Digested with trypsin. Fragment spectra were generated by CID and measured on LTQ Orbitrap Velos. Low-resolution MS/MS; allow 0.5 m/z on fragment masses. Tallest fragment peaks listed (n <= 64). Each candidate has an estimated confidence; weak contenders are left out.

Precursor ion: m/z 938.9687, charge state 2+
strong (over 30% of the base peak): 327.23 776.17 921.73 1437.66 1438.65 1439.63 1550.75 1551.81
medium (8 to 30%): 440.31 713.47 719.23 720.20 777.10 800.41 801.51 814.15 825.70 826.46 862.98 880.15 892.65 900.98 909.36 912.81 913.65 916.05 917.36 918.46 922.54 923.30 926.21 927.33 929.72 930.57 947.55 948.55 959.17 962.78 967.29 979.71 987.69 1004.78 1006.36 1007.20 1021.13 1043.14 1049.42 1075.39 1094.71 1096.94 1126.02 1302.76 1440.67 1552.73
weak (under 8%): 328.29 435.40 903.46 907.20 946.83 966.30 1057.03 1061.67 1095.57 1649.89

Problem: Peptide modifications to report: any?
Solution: No.

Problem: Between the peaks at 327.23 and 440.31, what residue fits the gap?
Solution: Gap: 113.08 | Match: leucine or isoleucine (L/I) | Residue mass: 113.08

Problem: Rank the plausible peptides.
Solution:
  NLVLPDMFFSFYDLR (almost certain, 99%)

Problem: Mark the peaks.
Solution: 713.47: y5, 800.41: y6, 947.55: y7, 1437.66: y11, 1550.75: y12, 776.17: y12²⁺, 1649.89: y13, 825.70: y13²⁺, 327.23: b3, 440.31: b4, 801.51: y6 iso1, 1438.65: y11 iso1, 1551.81: y12 iso1

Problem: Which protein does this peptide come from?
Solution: Epithelial splicing regulatory protein 2 (ESRP2, Q9H6T0), residues 148 to 162.

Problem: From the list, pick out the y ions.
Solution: y5, y6, y7, y11, y12 and y13.

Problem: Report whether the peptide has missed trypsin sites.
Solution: No.